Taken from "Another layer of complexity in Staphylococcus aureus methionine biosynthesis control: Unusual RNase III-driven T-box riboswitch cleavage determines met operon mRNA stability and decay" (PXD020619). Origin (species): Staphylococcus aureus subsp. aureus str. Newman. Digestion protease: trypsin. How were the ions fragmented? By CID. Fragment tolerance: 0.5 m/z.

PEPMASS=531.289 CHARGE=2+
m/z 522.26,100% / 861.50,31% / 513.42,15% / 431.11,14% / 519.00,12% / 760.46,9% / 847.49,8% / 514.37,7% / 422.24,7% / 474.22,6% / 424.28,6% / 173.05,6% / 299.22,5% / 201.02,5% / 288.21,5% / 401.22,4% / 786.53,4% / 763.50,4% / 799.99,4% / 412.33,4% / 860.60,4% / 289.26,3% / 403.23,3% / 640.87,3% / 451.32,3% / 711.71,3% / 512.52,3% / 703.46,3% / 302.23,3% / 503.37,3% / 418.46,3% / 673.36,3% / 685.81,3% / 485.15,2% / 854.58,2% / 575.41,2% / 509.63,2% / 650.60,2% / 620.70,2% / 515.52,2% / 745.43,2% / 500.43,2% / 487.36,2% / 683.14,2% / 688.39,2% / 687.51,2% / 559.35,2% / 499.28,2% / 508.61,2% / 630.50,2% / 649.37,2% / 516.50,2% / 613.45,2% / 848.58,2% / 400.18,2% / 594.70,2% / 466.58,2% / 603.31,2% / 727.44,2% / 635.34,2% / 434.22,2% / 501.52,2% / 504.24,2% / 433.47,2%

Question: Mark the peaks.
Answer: {"y3": 299.22, "b3": 302.23, "y4": 412.33, "y8²⁺": 431.11, "b5": 487.36, "precursor-H2O²⁺": 522.26, "y5": 575.41, "y6": 703.46, "b7-H2O": 745.43, "y7": 760.46, "b7": 763.50, "y8": 861.50}

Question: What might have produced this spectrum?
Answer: SLTGQYLSGK[Label:13C(6)15N(2)]
Reliability: very high, 99%

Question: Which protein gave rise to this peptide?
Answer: UvrABC system protein A (uvrA, P63382), residues 586 to 595.

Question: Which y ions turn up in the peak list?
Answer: y3, y4, y5, y6, y7 and y8.

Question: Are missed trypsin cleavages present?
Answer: None.

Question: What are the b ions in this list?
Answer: b3, b5 and b7.